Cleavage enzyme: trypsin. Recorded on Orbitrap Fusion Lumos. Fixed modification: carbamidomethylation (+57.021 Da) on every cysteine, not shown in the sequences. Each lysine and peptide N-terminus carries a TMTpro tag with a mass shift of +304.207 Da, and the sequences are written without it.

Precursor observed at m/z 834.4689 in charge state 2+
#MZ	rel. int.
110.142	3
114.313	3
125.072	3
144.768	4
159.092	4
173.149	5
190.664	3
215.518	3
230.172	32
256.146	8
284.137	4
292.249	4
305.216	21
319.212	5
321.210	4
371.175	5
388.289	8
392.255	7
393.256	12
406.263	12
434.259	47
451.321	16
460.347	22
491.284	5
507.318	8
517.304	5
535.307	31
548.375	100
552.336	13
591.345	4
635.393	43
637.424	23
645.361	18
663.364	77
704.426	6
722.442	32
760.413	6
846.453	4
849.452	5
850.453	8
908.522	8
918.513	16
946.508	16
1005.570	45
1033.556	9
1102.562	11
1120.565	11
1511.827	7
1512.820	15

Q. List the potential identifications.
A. ETQPWSSPK (99%)

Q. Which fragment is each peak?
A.
- immonium W, 159.092
- intact tag, 305.216
- internal PWS, 371.175
- a1, 406.263
- b1, 434.259
- y1, 451.321
- a2, 507.318
- b2-H2O, 517.304
- b2, 535.307
- y2, 548.375
- b3-H2O, 645.361
- b3, 663.364
- y4-H2O, 704.426
- y4, 722.442
- b4, 760.413
- y5, 908.522
- b5, 946.508
- y6, 1005.570
- b7-H2O, 1102.562
- b7, 1120.565

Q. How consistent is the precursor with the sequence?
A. The calculated m/z equals 834.4661; accordingly, the error equals +3.4 ppm.

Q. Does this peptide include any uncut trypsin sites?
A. Missed sites: 0.